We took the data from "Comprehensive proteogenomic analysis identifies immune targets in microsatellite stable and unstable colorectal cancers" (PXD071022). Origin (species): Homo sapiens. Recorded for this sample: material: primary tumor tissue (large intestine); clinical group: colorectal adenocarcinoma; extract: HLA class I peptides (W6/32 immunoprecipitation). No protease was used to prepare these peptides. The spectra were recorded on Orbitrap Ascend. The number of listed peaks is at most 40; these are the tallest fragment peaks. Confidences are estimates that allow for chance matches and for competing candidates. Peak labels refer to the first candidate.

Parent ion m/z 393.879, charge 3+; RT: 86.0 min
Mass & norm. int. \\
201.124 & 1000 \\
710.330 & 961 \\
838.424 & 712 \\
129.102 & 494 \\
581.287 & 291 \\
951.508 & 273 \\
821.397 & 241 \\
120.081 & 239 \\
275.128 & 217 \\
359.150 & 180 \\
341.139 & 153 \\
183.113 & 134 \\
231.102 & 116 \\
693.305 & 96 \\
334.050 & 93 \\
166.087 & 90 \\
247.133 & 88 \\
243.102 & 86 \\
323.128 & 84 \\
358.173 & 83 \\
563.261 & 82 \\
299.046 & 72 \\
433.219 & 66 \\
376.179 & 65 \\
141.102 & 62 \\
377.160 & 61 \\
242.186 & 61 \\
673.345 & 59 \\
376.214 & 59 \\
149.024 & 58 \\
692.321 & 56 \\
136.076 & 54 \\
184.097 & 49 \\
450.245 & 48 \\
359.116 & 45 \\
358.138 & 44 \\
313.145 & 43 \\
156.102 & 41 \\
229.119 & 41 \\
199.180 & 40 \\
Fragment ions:
120.081  Imm-F
166.087  y1
201.124  a2
229.119  b2
242.186  internal IK
433.219  y3-NH3
450.245  y3
581.287  y4
692.321  y5-H2O
693.305  y5-NH3
710.330  y5
821.397  y6-NH3
838.424  y6
951.508  y7
Peptide candidates:
  DLIKEMRQF | 0.99
PTMs: none
Chemical formula: C52H86N14O15S
Calculated monoisotopic mass: 1178.6118 Da
Explained intensity: 62%
Bonds covered: 6 of 8
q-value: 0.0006
Measured neutral mass: 1178.615 Da
Residues whose order the peaks leave open: D1-L2, R7-Q8